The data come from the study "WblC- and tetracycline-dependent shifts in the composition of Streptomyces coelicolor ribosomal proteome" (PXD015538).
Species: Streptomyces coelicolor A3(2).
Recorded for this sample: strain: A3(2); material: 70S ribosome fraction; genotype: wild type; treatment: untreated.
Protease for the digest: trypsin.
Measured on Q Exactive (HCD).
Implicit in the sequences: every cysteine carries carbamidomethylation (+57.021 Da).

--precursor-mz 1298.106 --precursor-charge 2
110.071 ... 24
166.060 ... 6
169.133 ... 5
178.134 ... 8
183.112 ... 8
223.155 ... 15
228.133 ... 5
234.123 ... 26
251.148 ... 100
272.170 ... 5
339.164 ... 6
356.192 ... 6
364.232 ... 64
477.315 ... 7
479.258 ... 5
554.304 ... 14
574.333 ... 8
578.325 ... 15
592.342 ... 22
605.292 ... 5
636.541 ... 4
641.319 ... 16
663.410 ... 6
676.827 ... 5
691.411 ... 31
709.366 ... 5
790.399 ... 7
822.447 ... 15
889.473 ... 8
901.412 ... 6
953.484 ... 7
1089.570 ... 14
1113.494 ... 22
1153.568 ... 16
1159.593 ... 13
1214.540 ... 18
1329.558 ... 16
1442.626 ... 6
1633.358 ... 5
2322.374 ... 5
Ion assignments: 272.170 (y(2) +PR); 554.304 (y(5) +PNA); 901.412 (y(8) +EMS); 1113.494 (y(10) +PD); 1214.540 (y(11) +T); 1329.558 (y(12) +D); 251.148 (b(2) +LH); 364.232 (b(3) +I); 477.315 (b(4) +L); 592.342 (b(5) +D); 691.411 (b(6) +V); 822.447 (b(7) +M); 953.484 (b(8) +M); 1153.568 (b(10) +EA); 790.399 (b(14)(2+)); 574.333 (b(5)-H2O); 223.155 (a(2)); 663.410 (a(6)); 479.258 (HILD internal); 110.071 (imm H)
Putative IDs:
1. LHILDVMMEAIDTPDEMSPNAPR	0.99
Molecular formula: C110H179N29O37S3; Intensity explained: 70%; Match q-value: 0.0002; From protein: Polyribonucleotide nucleotidyltransferase (pnp, Q8CJQ6); Organism: Streptomyces coelicolor; Precursor neutral mass: 2594.197 Da; Stretches of unproven order: L1-H2, E9-A10, E16-S18, P19-A21, P22-R23